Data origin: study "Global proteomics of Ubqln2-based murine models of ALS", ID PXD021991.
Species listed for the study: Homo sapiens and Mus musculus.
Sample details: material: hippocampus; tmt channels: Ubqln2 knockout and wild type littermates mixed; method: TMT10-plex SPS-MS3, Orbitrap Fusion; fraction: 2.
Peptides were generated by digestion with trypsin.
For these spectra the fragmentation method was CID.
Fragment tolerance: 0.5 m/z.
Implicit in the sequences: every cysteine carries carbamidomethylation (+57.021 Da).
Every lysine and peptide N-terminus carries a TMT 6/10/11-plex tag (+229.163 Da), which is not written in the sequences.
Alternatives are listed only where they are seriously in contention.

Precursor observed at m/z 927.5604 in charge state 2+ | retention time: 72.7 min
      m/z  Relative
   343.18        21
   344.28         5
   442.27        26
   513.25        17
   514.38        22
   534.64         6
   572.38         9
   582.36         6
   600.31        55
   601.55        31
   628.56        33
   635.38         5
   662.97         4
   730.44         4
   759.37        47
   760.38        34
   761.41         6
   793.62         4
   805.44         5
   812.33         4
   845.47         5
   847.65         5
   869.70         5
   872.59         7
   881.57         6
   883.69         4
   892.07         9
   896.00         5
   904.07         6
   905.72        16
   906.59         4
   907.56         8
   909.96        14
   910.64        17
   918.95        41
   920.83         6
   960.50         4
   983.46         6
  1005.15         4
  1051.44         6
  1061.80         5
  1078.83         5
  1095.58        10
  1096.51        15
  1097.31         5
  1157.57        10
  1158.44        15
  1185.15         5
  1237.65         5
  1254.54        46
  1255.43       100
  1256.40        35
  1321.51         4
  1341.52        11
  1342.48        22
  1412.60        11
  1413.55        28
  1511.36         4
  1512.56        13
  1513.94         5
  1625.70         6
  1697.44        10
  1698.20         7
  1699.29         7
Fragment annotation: 343.18 b1, 442.27 b2, 513.25 b3, 572.38 a4, 582.36 b4-H2O, 600.31 b4, 759.37 y5, 872.59 y6, 881.57 b7, 918.95 parent-H2O^2, 1095.58 b9, 1157.57 y9, 1237.65 y10-NH3, 1254.54 y10, 1341.52 y11, 1412.60 y12
Rank 1: IVASPPSTLPQGTK, confident, 99%
Modified residues: only the fixed ones
Elemental formula: C78[13C]8H146N18[15N]2O24
Calculated monoisotopic mass: 1853.1028 Da
Share of listed intensity explained: 36%
Precursor neutral mass: 1853.106 Da